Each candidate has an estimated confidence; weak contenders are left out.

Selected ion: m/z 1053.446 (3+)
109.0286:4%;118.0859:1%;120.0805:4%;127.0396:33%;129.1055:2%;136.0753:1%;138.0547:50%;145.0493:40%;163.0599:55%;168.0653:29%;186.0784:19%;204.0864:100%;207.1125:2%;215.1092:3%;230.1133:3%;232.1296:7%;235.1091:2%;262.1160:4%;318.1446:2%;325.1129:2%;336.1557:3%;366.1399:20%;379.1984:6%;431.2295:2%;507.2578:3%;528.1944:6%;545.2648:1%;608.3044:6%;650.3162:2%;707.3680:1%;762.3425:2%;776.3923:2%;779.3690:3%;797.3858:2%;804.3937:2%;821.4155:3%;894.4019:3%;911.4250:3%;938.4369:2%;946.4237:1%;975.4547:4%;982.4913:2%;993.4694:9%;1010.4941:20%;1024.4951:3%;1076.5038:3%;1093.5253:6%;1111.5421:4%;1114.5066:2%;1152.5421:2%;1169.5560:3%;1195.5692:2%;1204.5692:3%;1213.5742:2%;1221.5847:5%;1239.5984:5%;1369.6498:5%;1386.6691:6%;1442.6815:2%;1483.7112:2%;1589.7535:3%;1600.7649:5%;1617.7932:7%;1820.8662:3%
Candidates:
  AYTINSFN(HexNAc2Hex7)VTQFNV - fairly high
Modifications: an N-glycan of composition HexNAc2Hex7 on N8; Formula: C132H204N20O68; Share of listed intensity explained: 67%; Bond coverage: 11 of 13; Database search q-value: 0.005; Residues whose order the peaks leave open: A1-Y2, N5-S6
Annotated peaks: 204.0864 is HexNAc, 138.0547 is HexNAc fragment, 168.0653 is HexNAc-2H2O, 366.1399 is HexHexNAc, 1010.4941 is b9, 186.0784 is HexNAc-H2O, 993.4694 is b9-NH3, 1617.7932 is Y0, 232.1296 is y2, 1386.6691 is b12, 608.3044 is y5, 528.1944 is Hex2HexNAc, 1093.5253 is b10-H2O, 379.1984 is y3, 1221.5847 is b11-H2O, 1369.6498 is b12-NH3, 1239.5984 is b11, 1111.5421 is b10, 120.0805 is immonium F, 1820.8662 is Y1, 894.4019 is b8-NH3, 336.1557 is b3, 821.4155 is y7, 779.3690 is b7-H2O, 1169.5560 is y10, 507.2578 is y4, 911.4250 is b8, 230.1133 is int TQ, 797.3858 is b7, 431.2295 is b4-H2O, 318.1446 is b3-H2O, 207.1125 is a2, 1152.5421 is y10-NH3, 650.3162 is b6, 804.3937 is y7-NH3, 235.1091 is b2, 707.3680 is y6, 136.0753 is immonium Y, 118.0859 is y1

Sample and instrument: Proteins were cut into peptides with trypsin.